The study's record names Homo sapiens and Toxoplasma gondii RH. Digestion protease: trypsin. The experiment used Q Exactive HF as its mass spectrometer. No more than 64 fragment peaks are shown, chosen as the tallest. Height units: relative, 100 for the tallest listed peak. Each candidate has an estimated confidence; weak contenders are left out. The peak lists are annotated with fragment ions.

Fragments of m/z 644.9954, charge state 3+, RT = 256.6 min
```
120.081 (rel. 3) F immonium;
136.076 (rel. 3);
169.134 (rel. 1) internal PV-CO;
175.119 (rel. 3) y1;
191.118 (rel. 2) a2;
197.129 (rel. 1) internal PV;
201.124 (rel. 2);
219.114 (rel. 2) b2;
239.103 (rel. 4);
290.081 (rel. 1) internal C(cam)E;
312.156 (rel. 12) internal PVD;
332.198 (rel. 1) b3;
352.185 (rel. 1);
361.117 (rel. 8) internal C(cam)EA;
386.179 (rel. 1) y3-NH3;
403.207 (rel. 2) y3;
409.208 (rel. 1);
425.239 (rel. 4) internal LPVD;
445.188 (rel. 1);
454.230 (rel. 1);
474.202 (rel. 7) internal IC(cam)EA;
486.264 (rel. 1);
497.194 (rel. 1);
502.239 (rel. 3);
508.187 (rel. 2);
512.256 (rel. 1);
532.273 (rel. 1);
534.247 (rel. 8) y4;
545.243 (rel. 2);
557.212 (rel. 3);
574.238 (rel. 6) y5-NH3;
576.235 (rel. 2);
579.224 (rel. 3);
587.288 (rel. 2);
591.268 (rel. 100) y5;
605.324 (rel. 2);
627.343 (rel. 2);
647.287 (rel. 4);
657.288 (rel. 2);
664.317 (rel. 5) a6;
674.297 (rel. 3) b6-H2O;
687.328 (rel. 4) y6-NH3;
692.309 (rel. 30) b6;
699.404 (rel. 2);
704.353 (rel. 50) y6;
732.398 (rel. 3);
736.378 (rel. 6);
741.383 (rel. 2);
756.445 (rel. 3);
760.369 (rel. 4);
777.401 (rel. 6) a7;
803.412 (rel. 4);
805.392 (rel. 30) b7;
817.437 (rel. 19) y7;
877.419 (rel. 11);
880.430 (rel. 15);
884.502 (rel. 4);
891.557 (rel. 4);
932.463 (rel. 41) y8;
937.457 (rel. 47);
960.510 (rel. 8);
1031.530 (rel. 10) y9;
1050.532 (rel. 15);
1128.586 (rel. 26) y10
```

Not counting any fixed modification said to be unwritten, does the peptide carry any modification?
Yes, the peptide bears carbamidomethylation on C4.

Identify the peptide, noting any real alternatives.
AFIC(cam)EALPVDLIGMNNR
Posterior probability: 99%

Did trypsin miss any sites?
None.